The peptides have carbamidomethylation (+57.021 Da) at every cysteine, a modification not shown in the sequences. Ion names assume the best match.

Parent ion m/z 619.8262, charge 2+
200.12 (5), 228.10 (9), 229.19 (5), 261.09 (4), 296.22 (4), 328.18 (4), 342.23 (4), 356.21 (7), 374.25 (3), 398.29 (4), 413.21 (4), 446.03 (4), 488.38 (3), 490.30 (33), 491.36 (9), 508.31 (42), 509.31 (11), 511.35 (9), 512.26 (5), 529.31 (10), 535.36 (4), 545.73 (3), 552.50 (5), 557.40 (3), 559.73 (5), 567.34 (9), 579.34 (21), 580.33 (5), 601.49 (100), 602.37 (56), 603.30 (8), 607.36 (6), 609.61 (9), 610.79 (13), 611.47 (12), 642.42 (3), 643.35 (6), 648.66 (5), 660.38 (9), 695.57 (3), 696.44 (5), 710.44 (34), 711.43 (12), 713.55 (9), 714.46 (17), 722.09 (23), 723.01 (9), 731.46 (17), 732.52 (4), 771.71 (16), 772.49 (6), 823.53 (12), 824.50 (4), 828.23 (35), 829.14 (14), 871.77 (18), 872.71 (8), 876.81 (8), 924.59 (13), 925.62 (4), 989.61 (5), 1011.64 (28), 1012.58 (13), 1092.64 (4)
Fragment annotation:
m/z 508.31: y4
m/z 579.34: y5
m/z 710.44: y6
m/z 823.53: y7
m/z 924.59: y8
m/z 1011.64: y9
m/z 228.10: b2
m/z 529.31: b5
m/z 660.38: b6
m/z 731.46: b7
m/z 1092.64: b10
m/z 490.30: y4-H2O
m/z 398.29: b4-H2O
m/z 511.35: b5-H2O
m/z 642.42: b6-H2O
m/z 643.35: b6-NH3
m/z 714.46: b7-NH3
m/z 200.12: a2
m/z 610.79: precursor-H2O(2+)
m/z 509.31: y4 M+1
m/z 580.33: y5 M+1
m/z 711.43: y6 M+1
m/z 732.52: b7 M+1
m/z 824.50: y7 M+1
m/z 925.62: y8 M+1
m/z 1012.58: y9 M+1
Proposed peptides:
- NLSTLMAPTYK (99%)
Modified residues: none; Formula: C55H91N13O17S; Precursor error: +0.2 ppm; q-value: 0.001; Taxon: Homo sapiens; Cleavage: one end was not made by the enzyme; Order not fixed by the main ion series: N1-L2, P8-Y10

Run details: The sample comes from Homo sapiens. Digested with trypsin. The instrument in this experiment was LTQ Orbitrap Elite; ions were fragmented by CID. Fragment tolerance: 0.5 m/z.